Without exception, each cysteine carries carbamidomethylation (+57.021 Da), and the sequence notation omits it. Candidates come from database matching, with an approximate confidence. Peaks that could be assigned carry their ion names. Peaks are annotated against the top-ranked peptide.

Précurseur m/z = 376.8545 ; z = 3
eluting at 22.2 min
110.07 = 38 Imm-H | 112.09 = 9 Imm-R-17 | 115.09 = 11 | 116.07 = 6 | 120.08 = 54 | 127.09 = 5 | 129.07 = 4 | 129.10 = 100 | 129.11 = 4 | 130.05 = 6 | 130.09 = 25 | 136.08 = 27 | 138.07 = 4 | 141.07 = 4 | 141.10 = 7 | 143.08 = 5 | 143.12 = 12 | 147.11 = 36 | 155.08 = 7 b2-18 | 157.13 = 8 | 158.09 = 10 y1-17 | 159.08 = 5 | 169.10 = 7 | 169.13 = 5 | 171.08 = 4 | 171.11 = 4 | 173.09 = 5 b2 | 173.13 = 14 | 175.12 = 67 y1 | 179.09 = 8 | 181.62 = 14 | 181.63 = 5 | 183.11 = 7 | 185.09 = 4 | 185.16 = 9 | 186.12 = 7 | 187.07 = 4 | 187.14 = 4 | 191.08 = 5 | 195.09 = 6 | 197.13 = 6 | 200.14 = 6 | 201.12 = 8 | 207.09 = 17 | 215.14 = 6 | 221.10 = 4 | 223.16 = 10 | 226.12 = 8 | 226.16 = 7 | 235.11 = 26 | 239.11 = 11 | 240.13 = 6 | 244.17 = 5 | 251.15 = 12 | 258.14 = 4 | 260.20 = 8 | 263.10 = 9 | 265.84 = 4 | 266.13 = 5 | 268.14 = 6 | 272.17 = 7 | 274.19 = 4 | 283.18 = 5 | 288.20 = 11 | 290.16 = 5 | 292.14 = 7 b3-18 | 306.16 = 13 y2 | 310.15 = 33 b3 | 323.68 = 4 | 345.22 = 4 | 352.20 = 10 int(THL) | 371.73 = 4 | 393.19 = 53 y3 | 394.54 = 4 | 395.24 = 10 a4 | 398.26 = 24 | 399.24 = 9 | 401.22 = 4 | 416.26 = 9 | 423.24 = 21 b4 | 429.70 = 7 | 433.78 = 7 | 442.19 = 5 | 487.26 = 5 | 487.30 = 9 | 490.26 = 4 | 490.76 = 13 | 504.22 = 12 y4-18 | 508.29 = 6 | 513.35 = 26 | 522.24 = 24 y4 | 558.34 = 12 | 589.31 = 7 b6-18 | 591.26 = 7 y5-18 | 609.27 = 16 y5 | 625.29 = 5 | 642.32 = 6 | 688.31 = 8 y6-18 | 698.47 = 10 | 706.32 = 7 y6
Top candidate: ATHLPSESMR (very strong)
Modifications: none | Molecular formula: C46H77N15O16S | Monoisotopic mass: 1127.5393 Da | Mass error: +2.1 ppm | Backbone bonds with an ion: 8 of 9

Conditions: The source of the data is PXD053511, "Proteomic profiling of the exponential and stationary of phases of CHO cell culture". The sample is from Cricetulus griseus. Sample details: strain: CHO-K1GS (non-antibody producing); material: cell pellet; medium: CD FortiCHO with 4 mM L-glutamine; treatment: cycloheximide before harvest; dose: 100 µg/ml for 5 min; time: 96 h (exponential phase). Digestion enzyme: trypsin. For these measurements the instrument was Orbitrap Eclipse and fragmentation was done by HCD.